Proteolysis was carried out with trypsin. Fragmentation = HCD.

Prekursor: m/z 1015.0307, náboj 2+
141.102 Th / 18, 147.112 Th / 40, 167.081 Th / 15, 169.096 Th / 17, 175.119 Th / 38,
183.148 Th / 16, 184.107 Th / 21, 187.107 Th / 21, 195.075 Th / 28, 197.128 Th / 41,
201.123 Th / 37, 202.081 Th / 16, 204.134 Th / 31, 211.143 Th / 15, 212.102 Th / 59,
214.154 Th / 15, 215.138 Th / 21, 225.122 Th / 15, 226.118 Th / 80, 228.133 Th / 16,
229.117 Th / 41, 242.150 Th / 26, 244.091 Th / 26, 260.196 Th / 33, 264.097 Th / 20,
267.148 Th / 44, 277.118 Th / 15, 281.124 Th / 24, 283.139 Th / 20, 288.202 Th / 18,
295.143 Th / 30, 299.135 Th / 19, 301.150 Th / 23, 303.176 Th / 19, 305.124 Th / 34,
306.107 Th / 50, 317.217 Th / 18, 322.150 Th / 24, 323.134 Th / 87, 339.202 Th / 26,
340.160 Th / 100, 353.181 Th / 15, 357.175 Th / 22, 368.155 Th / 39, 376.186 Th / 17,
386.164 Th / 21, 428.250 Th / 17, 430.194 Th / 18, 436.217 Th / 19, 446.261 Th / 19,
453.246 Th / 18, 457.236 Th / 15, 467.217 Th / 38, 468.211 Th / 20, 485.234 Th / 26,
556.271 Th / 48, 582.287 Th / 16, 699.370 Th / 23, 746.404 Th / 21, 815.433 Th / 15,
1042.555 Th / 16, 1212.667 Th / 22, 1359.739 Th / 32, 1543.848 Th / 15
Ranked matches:
1. NPQLQDLDIFVNSVEIK(cam), 0.30
2. NPQLQDLDIFVNSVE(cam)IK, 0.10
3. anything else, 0.60
Precursor neutral mass: 2028.047 Da
Peak annotations for the leading candidate: 340.16 b3+, 323.13 b3-NH3+, 212.10 b2+, 204.13 y1+, 195.08 b2-NH3+, 339.20 int. PQL, 485.23 int. QLQD, 322.15 b3-H2O+, 301.15 int. VNS, 357.18 int. LQD, 184.11 a2+, 746.40 y6+, 187.11 y1-NH3+, 283.14 int. VNS-H2O, 436.22 b4-NH3+, 446.26 y3+, 453.25 b4+, 430.19 int. NSVE, 317.22 y2+, 376.19 int. DIF, 428.25 y3-H2O+, 582.29 int. PQLQD